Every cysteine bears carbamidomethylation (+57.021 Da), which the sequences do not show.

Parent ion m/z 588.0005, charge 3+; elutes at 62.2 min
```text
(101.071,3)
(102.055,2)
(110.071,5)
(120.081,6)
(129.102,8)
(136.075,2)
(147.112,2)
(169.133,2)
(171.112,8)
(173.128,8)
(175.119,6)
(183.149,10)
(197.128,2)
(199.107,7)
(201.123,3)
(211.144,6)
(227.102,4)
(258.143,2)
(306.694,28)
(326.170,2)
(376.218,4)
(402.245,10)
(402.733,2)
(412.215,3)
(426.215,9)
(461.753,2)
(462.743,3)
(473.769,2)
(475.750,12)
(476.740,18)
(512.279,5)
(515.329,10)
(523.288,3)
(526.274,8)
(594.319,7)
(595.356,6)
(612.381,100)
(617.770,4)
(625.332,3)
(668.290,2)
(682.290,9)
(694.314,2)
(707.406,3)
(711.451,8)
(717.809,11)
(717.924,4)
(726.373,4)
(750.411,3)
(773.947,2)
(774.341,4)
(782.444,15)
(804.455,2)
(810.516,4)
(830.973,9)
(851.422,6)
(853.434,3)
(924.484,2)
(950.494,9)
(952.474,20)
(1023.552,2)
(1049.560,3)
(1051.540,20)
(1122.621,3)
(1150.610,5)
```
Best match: TPEERLPEVVPLLNR - 99%
Elemental formula: C78H132N22O24
Calculated monoisotopic mass: 1760.9785 Da
Mass error: +0.7 ppm
Source protein: Leucine-rich repeat-containing protein 37B (LRRC37B, Q96QE4)
Protein positions: 126-140
Peak assignments: imm. E 102.055, internal-VP-CO 169.133, a(2) 171.112, y(1) 175.119, internal-LP-CO 183.149, internal-VP 197.128, b(2) 199.107, internal-LP 211.144, internal-PE 227.102, y(5) 2+ 306.694, internal-PEV 326.170, y(3) 402.245, b(7) 2+ 412.215, b(8) 2+ 476.740, y(4) 515.329, b(9) 2+ 526.274, y(5)-NH3 595.356, y(5) 612.381, internal-PEERL 625.332, y(6) 711.451, y(12) 2+ 717.924, b(6) 726.373, y(13) 2+ 782.444, y(7) 810.516, y(14) 2+ 830.973, b(8) 952.474, a(9) 1023.552, b(9) 1051.540, a(10) 1122.621, b(10) 1150.610

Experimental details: Species: Homo sapiens. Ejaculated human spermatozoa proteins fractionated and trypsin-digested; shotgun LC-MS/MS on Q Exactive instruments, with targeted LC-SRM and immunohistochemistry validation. Sample details: material: ejaculated spermatozoa. Proteolytic enzyme: trypsin. The fragmentation method was HCD.